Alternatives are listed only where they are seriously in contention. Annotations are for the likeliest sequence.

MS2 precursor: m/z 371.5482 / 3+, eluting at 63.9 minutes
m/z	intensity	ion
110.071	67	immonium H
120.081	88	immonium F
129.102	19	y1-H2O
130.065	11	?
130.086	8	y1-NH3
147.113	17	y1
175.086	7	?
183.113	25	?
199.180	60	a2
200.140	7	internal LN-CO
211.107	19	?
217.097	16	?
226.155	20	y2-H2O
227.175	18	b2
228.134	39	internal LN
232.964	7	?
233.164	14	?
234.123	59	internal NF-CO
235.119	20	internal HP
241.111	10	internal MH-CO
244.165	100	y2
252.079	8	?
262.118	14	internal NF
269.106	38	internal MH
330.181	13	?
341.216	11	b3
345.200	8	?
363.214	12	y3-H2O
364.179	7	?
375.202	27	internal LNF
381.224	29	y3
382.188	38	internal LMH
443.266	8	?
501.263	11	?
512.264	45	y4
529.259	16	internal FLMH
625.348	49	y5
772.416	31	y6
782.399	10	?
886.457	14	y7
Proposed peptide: ILNFLMHPK 99%
Molecular formula: C53H85N13O11S; Calculated mass: 1111.6212 Da; Error: +1.4 ppm; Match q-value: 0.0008; Source protein: Protein DEK (DEK, P35659); Location: 179-187; Species: Homo sapiens; Stretches of unproven order: none

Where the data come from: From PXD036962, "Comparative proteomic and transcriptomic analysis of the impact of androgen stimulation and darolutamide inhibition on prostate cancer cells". Source species: Homo sapiens. Recorded for this sample: strain: VCaP; material: prostate cancer cell line. The peptides come from proteins digested with trypsin. The instrument was Q Exactive Plus, and the fragmentation method was HCD.